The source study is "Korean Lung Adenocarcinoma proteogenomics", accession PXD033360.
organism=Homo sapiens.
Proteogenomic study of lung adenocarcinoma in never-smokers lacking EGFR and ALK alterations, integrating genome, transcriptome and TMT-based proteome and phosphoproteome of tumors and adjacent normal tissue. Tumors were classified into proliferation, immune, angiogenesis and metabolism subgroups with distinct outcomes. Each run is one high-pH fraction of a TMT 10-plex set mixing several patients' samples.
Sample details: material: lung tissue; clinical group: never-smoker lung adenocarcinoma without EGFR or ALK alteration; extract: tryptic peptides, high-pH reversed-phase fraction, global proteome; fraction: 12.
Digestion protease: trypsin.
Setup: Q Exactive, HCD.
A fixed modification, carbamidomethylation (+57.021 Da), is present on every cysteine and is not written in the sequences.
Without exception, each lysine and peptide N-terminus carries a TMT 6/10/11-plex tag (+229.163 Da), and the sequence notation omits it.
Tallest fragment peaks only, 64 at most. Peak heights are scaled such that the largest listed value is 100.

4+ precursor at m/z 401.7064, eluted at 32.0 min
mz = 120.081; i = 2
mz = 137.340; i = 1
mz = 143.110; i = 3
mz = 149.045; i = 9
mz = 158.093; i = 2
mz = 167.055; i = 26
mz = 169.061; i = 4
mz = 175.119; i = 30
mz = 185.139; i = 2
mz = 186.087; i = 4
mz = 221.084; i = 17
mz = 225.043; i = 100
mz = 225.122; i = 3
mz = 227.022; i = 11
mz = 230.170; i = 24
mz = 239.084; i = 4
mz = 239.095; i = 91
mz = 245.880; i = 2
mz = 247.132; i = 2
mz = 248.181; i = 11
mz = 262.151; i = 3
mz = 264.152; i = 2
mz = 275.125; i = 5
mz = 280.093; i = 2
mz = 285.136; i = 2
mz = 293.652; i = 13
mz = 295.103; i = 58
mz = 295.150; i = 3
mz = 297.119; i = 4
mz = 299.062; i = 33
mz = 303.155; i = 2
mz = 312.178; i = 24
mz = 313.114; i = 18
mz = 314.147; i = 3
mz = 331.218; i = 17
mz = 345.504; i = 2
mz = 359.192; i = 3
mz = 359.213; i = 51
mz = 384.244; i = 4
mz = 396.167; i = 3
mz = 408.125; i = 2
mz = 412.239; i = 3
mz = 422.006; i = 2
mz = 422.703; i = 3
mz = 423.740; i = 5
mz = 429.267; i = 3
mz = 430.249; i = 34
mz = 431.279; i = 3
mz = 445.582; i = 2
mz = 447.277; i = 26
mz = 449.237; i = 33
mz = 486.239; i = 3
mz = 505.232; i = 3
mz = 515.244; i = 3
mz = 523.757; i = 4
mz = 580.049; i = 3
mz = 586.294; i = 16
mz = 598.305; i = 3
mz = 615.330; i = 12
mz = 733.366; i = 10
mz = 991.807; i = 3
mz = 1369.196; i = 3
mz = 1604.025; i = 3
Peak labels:
ion	m/z
immonium F	120.081
y1-17	158.093
y1	175.119
y3^2	225.122
whole tag	230.170
y4-17^2	285.136
y4^2	293.652
y2-17	295.150
y2	312.178
int. QGQ	314.147
a1	331.218
b1	359.213
b2-18	412.239
y6-17^2	422.703
b2	430.249
y3	449.237
y8-17^2	515.244
y8^2	523.757
y4	586.294
b4-17	598.305
b4	615.330
y5	733.366
Call: EAQGQQFHHHR
Probability: 0.99
Elemental formula: C66[13C]4H103N24[15N]O19
Theoretical neutral mass: 1602.7967 Da
Mass error: -0.1 ppm
Explained intensity: 38%
From protein: Protein FAM83G (FAM83G, A6ND36)
Protein positions: 692-702
Protein's organism: Homo sapiens
Residues the ladder does not order: none